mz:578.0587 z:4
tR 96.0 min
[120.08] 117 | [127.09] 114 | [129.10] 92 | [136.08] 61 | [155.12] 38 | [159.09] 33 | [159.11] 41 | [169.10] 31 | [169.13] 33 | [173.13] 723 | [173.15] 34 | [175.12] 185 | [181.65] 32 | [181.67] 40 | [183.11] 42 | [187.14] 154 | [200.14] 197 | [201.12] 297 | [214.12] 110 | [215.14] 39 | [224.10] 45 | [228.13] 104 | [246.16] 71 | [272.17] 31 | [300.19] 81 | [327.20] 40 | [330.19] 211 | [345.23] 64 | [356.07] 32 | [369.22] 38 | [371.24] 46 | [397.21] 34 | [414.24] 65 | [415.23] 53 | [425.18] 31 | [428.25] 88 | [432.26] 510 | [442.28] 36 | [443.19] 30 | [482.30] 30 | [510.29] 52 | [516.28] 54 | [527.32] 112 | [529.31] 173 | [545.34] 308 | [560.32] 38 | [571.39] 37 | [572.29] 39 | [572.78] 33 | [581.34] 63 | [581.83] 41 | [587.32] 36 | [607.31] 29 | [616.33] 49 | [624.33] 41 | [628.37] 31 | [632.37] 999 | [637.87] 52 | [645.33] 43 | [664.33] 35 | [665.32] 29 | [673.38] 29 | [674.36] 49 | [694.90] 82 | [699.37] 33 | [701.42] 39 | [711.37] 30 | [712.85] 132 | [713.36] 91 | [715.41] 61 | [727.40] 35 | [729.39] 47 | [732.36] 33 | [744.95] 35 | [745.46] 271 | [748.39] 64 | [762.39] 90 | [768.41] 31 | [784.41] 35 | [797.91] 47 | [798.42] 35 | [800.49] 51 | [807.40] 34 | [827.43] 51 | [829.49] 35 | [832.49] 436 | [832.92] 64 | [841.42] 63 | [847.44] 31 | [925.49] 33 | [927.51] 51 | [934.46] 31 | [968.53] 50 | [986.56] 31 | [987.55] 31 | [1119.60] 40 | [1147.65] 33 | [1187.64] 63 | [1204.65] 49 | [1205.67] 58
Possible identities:
* RGWAQSVAEREPGVASVSAPVR	90%
Modifications: none | Chemical formula: C99H161N33O31 | Precursor error: +0.9 ppm | Explained intensity: 13% | Backbone bonds with an ion: 10 of 21 | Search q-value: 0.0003 | Protein match: Probable transcriptional regulatory protein (Rv2989, O53238) | Position in protein: 170-191 | Species: Mycobacterium tuberculosis | Order not shown by the fragments: R1-G2, W3-A8, E9-G13, P20-V21
Assignments: 175.12 y1, 371.24 y3, 442.28 y4, 529.31 y5, 628.37 y6, 715.41 y7, 727.40 y14(2+), 699.37 y20(3+), 712.85 b13(2+), 762.39 b14(2+), 797.91 b15(2+), 841.42 b16(2+), 934.46 b18(2+), 847.44 y17-17(2+), 832.92 b16-17(2+), 925.49 b18-18(2+), 159.09 imm. W

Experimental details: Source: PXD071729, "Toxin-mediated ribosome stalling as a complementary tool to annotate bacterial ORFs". Organism: Mycobacterium tuberculosis H37Rv. The protein sample was treated with trypsin for digestion. Mass spectrometer: Orbitrap Eclipse.